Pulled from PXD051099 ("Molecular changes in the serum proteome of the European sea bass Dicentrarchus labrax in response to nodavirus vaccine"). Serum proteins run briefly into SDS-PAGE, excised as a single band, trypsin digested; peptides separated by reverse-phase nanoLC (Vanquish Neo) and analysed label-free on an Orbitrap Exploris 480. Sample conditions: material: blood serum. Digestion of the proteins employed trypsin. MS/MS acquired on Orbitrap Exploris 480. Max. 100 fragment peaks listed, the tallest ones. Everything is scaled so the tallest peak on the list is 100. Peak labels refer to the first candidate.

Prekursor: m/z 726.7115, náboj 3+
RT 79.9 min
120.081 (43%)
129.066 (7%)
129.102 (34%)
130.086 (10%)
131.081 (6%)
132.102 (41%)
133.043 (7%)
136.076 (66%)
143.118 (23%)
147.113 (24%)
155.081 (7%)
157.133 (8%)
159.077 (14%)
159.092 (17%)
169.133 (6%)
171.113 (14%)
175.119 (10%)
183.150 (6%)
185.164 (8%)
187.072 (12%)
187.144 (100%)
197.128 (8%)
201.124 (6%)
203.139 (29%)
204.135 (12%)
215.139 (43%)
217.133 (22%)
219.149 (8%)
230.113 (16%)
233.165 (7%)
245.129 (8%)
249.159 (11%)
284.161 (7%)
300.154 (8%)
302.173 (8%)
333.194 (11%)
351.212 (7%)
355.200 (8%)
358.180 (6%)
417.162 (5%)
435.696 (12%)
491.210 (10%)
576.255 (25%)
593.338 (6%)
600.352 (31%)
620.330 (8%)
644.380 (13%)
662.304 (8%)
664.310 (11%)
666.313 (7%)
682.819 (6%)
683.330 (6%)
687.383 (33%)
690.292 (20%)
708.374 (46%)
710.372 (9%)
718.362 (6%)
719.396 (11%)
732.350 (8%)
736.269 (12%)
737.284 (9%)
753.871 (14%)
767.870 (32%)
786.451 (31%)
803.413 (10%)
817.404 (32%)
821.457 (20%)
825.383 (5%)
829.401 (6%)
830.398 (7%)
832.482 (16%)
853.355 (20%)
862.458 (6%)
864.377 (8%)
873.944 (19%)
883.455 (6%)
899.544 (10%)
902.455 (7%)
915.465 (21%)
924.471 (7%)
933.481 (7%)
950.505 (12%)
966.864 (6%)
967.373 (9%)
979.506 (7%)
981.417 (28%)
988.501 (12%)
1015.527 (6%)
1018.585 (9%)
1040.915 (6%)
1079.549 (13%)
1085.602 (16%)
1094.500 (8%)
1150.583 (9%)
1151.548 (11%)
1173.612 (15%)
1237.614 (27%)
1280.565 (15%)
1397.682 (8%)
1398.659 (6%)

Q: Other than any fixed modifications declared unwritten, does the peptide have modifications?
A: Yes: oxidation on M10.

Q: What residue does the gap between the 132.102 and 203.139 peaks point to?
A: The separation is 71.037, consistent with alanine (A) at residue mass 71.037.

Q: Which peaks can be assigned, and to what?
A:
132.10	y(1) +L
203.14	y(2) +A
171.11	b(2) +AV
593.34	b(6)
708.37	b(7) +D
821.46	b(8) +L
1397.68	b(13)
767.87	b(14)^2 +H
817.40	b(15)^2 +V
873.94	b(16)^2 +I
924.47	b(17)^2 +T
988.50	b(18)^2 +Q
915.47	b(17)-H2O^2
143.12	a(2)
300.15	internal ADL

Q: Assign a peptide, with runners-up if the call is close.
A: AVLTHADLTM[+15.9949]DVNHVITQAL (high)